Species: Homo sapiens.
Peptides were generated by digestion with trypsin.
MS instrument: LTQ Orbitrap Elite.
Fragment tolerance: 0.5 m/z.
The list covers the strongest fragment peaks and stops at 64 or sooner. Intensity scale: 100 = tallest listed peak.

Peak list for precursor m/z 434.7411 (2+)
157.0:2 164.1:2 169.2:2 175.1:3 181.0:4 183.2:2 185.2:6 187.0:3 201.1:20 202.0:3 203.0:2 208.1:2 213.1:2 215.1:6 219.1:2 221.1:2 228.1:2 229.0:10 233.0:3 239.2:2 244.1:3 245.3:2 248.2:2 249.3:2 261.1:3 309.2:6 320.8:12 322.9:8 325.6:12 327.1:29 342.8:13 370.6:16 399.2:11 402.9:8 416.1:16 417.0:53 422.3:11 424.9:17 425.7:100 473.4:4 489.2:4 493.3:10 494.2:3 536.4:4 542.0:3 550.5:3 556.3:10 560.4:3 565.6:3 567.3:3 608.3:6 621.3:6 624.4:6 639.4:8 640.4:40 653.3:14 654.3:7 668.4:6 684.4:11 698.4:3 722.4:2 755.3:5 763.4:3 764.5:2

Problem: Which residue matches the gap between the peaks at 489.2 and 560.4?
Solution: Observed difference: 71.2. Matching residue: alanine (A). Residue mass: 71.0.

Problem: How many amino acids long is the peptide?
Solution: It contains 8 residues.

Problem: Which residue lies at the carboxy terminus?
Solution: Lysine (K)

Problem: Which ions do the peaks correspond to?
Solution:
m/z 208.1: y(2) +GK(+4)
m/z 309.2: y(3) +T
m/z 493.3: y(5) +LA
m/z 640.4: y(6) +M(ox)
m/z 320.8: y(6)²⁺
m/z 229.0: b(2) +DI
m/z 489.2: b(4) +M(ox)L
m/z 560.4: b(5) +A
m/z 201.1: a(2)
m/z 425.7: precursor-H2O²⁺
m/z 494.2: y(5) M+1

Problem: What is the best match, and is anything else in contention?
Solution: DIM(ox)LATGK(+4)
Confidence in the match: 0.95

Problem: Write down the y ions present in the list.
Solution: y2, y3, y5 and y6.

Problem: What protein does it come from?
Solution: Fatty acid synthase (FASN, P49327), residues 1575 to 1582.

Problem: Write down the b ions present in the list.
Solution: b2, b4 and b5.